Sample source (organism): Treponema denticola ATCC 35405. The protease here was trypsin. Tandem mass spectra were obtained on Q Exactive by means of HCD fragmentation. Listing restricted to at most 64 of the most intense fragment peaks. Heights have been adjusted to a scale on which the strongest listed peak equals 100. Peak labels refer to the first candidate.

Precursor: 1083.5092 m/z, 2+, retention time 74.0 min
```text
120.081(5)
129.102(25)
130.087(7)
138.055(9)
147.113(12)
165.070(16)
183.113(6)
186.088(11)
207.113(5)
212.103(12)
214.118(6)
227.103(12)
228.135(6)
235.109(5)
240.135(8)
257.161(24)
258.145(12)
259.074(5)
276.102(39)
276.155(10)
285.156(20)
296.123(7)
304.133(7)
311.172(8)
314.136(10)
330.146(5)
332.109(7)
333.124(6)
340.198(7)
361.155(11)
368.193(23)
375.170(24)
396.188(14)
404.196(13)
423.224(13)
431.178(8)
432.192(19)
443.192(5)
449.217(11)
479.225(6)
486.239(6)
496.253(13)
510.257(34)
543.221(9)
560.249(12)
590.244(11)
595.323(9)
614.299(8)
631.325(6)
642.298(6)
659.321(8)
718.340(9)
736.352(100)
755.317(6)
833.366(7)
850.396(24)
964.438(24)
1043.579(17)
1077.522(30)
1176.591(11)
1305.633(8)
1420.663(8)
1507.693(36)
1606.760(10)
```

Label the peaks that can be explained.
147.113  y1 +K
276.155  y2 +E
423.224  y3 +F
510.257  y4 +S
736.352  y6 +PE
850.396  y7 +N
964.438  y8 +N
1077.522  y9 +L
1176.591  y10 +V
1305.633  y11 +E
1420.663  y12 +D
1507.693  y13 +S
1606.760  y14 +V
186.088  b3 +AGG
285.156  b4 +V
432.192  b5 +M(+15.99)
560.249  b6 +Q
659.321  b7 +V
129.102  y1-H2O
130.087  y1-NH3
258.145  y2-H2O
718.340  y6-H2O
833.366  y7-NH3
368.193  b5-CH4SO
496.253  b6-CH4SO
543.221  b6-NH3
595.323  b7-CH4SO
642.298  b7-NH3
257.161  a4
404.196  a5
631.325  a7
207.113  int. SF-CO
212.103  int. NP
214.118  int. GGV
227.103  int. PE
228.135  int. QV
235.109  int. SF
276.102  int. M(+15.99)Q
296.123  int. PES-H2O
304.133  int. GVM(+15.99)
314.136  int. PES
332.109  int. SDE
361.155  int. GGVM(+15.99)
375.170  int. VM(+15.99)Q
431.178  int. VSDE
590.244  int. PESFE
120.081  immonium F

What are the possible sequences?
AGGVM(+15.99)QVSDEVLNNPESFEK (very strong)